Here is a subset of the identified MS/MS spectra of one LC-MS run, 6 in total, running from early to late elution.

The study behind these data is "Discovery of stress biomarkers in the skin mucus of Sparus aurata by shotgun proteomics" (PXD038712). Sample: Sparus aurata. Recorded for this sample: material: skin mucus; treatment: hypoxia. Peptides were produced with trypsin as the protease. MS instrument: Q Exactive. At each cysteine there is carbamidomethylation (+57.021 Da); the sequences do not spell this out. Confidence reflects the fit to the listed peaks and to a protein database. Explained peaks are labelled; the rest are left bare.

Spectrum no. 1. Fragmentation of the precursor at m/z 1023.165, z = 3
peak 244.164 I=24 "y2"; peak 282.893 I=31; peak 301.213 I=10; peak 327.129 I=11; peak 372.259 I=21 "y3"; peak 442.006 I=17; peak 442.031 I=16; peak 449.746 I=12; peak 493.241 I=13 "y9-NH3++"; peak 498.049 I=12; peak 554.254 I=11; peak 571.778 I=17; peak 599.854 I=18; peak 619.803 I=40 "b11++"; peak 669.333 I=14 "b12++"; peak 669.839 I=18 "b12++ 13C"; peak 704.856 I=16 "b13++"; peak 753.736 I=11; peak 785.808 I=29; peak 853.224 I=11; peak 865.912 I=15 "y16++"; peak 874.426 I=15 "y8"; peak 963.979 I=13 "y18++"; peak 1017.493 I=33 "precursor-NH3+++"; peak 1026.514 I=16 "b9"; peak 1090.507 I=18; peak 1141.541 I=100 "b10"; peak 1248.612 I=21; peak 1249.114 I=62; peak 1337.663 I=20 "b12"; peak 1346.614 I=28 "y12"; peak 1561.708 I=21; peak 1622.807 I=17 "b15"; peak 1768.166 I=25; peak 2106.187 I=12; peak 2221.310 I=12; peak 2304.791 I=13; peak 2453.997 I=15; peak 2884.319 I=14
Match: RLQIEEGAEDPVAVDVSEQQNGSEDKPK - 0.90

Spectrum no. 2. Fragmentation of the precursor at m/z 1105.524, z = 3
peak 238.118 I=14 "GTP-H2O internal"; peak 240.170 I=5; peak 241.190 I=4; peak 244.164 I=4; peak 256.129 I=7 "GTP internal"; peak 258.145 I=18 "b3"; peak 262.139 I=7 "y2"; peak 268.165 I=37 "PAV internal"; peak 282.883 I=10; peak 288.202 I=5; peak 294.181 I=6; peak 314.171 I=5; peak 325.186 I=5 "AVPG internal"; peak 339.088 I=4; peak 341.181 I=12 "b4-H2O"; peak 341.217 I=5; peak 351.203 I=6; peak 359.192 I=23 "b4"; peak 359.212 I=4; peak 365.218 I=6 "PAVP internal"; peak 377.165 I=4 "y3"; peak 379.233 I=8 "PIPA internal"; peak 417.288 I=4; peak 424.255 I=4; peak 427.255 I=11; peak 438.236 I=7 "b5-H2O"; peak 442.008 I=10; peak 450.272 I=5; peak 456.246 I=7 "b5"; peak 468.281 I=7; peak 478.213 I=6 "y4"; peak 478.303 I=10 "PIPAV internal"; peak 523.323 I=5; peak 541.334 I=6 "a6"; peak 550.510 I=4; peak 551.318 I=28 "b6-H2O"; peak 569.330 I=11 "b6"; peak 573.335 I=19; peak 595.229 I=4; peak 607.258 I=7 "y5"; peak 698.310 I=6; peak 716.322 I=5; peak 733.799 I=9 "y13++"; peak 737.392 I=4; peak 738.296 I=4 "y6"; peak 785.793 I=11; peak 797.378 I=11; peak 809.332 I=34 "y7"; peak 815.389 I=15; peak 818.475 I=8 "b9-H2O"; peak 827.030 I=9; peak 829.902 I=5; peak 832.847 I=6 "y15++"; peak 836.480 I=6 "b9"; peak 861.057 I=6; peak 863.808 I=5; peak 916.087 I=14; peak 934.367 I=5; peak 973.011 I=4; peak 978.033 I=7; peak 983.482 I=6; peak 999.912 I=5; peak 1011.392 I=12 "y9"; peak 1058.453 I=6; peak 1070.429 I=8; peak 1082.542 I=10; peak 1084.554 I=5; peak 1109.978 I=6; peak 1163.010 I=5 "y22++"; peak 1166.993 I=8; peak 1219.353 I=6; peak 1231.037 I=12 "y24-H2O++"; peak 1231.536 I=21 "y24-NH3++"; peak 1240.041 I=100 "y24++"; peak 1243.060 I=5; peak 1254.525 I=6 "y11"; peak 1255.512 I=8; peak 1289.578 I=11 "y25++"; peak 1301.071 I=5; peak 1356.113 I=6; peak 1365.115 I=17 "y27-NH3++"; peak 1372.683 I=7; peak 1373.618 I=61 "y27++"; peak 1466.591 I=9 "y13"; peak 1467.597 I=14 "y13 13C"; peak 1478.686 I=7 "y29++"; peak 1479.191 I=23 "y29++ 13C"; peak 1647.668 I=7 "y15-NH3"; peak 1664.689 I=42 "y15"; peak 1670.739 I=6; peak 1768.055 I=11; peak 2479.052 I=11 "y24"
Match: TVGTPIPAVPGSTNTGTVPTPDKDSDAMETDDK - 0.99

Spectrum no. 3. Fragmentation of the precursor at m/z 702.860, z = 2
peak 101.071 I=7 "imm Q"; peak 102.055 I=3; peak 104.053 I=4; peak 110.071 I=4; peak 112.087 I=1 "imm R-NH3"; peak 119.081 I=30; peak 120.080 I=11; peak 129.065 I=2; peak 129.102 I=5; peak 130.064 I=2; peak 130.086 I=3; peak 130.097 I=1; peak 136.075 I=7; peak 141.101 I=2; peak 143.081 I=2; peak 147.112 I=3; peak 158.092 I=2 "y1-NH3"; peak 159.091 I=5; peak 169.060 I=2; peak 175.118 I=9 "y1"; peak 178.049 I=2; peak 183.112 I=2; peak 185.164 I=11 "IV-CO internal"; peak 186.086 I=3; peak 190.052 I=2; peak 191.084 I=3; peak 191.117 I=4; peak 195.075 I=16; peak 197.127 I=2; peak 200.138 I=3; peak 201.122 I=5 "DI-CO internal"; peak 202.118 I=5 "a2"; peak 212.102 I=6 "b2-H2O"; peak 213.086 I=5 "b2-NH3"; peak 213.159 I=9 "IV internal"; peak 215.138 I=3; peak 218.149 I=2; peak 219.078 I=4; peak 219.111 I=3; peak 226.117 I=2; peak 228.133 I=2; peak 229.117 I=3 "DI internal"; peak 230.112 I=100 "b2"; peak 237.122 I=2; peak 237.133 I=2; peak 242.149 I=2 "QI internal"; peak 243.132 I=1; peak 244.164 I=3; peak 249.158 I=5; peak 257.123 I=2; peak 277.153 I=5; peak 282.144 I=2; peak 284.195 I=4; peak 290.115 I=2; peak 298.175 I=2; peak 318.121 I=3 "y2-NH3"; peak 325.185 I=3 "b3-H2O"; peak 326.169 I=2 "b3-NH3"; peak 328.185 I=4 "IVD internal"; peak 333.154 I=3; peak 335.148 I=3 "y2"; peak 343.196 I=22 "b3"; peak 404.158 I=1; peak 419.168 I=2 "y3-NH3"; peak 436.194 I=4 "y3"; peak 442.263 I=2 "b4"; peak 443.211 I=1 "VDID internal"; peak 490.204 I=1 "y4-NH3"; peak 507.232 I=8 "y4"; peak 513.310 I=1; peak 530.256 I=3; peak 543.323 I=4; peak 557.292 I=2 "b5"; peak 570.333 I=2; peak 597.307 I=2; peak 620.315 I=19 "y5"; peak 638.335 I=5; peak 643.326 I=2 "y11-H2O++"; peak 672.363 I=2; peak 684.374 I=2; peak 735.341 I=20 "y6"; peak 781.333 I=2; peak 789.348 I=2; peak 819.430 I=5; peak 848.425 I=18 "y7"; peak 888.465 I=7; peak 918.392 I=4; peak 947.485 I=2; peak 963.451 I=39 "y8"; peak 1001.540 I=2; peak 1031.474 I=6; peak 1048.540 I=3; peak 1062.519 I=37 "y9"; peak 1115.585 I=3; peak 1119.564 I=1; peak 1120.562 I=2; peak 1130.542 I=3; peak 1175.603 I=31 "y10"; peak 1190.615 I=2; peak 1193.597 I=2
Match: TQIVDIDIATCR - 0.99

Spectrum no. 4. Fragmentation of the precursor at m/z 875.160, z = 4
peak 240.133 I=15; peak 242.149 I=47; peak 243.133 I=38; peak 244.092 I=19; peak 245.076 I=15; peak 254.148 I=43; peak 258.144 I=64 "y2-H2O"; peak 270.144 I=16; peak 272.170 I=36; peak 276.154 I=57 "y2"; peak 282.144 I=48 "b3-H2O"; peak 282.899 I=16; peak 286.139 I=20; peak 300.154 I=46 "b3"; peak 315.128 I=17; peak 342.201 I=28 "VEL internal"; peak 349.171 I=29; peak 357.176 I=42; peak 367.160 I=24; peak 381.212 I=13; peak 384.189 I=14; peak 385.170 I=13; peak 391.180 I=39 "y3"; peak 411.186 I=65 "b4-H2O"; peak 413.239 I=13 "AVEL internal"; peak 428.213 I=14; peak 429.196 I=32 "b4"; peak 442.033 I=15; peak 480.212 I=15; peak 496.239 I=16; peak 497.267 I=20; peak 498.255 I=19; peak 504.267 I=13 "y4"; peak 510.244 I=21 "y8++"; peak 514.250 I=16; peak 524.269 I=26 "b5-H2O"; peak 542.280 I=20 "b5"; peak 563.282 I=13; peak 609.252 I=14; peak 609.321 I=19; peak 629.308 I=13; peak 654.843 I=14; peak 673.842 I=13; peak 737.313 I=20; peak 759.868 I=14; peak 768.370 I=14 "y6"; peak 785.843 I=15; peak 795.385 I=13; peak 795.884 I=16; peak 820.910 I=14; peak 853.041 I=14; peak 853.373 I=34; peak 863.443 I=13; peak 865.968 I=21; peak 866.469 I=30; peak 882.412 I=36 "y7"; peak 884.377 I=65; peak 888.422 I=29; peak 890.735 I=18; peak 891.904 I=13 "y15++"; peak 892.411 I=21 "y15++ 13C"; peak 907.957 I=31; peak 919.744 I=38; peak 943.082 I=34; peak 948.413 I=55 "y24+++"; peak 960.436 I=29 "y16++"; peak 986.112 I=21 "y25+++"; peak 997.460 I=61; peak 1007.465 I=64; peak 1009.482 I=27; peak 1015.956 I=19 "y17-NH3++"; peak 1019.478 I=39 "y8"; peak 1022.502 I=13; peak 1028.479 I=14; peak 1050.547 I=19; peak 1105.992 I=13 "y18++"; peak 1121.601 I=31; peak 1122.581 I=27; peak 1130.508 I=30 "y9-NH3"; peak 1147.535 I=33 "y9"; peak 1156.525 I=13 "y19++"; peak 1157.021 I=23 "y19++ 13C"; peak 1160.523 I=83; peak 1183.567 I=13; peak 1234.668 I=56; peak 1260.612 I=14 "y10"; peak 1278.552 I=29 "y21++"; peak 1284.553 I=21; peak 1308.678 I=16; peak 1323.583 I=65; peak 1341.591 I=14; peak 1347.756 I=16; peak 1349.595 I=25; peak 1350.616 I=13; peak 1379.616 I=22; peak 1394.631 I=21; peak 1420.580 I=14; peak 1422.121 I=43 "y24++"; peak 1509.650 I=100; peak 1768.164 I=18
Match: EAVELLSSLDETYQHCGAAYIQHNTYIDEK - 0.99

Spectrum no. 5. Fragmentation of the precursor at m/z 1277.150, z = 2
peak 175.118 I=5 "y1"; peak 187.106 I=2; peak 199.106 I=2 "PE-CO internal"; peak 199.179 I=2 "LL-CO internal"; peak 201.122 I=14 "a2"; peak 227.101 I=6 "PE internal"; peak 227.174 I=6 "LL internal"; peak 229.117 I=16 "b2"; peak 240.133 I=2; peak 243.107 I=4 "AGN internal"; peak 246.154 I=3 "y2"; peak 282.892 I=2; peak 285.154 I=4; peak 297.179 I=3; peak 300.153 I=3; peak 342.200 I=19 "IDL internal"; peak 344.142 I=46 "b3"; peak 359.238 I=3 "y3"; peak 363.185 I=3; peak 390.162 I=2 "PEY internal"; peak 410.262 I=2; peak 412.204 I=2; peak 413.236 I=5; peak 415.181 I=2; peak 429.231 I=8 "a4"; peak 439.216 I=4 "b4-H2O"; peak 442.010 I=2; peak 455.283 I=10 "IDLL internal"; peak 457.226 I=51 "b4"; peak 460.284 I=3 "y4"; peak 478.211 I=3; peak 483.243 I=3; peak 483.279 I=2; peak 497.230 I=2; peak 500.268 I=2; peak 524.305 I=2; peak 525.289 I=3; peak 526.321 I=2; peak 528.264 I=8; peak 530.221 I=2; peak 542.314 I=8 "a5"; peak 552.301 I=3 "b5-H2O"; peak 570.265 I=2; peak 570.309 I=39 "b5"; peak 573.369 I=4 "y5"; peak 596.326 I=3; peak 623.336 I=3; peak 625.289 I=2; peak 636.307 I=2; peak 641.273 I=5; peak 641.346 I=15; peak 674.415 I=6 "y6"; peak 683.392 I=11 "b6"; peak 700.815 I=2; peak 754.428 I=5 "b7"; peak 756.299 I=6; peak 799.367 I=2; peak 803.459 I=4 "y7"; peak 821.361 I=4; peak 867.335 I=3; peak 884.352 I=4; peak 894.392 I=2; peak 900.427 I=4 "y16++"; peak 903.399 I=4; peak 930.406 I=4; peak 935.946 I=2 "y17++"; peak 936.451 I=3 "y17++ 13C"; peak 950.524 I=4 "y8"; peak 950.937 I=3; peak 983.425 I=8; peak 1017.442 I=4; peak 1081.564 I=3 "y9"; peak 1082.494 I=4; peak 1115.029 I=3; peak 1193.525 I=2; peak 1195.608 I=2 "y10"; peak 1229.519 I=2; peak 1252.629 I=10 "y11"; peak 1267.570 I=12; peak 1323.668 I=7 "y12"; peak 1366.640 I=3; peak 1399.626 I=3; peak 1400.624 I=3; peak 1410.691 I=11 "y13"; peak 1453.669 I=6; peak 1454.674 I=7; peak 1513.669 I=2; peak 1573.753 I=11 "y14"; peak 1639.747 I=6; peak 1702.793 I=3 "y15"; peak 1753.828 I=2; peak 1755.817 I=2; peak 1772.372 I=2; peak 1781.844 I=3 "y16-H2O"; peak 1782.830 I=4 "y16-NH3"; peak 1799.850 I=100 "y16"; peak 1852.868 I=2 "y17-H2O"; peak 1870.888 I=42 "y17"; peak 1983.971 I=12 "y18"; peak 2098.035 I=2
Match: DIDLLIAPEYSAGNMFETLTLAR - 0.99
Apparently also in the isolation window: SPNSLHYMSPDGLNQYLSALWSVGQVVQDYDTDK, 3+, precursor 1276.60. Ions: y3 363.185, y4 478.211, b6 636.307, y5 641.273, y6 756.299, b7 799.367, y7 884.352, b8 930.406, y8 983.425, b9 1017.442, y9 1082.494, b11 1229.519, y11 1267.570, y12 1366.640, b13 1399.626, y13 1453.669, b14 1513.669, y14 1639.747

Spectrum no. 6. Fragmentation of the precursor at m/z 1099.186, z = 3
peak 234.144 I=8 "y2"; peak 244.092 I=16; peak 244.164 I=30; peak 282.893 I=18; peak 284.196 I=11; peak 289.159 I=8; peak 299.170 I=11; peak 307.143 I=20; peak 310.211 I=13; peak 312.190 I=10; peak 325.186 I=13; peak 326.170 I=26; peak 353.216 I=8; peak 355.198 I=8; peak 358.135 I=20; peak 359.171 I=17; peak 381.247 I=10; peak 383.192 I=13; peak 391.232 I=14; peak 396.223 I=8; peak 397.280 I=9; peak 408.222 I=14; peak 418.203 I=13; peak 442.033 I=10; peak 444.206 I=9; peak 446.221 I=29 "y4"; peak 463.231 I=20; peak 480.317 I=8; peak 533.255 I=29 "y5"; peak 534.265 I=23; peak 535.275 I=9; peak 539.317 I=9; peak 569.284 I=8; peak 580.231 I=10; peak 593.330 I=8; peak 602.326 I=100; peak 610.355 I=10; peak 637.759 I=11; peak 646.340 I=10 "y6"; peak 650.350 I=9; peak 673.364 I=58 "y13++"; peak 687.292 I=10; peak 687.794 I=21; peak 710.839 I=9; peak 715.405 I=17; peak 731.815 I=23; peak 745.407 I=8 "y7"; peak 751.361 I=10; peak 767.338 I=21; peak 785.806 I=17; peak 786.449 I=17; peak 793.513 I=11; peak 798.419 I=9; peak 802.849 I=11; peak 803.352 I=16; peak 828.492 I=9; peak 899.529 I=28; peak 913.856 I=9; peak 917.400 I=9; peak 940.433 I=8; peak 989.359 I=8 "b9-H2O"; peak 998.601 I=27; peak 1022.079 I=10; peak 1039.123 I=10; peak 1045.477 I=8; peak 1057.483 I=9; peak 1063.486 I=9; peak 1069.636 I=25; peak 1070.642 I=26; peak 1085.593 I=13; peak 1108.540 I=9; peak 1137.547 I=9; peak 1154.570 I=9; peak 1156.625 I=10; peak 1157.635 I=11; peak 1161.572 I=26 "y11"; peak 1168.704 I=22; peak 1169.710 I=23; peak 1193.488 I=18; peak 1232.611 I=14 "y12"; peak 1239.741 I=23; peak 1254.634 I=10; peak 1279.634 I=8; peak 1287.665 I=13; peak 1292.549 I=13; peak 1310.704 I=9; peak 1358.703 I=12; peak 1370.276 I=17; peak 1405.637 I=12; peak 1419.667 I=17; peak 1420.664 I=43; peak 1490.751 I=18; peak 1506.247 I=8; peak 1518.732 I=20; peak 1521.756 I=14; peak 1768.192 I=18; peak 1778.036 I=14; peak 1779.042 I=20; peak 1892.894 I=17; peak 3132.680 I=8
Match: CQGPNTFDSPSTVAAAMAGSLAGIMDVLSPDSK - 0.90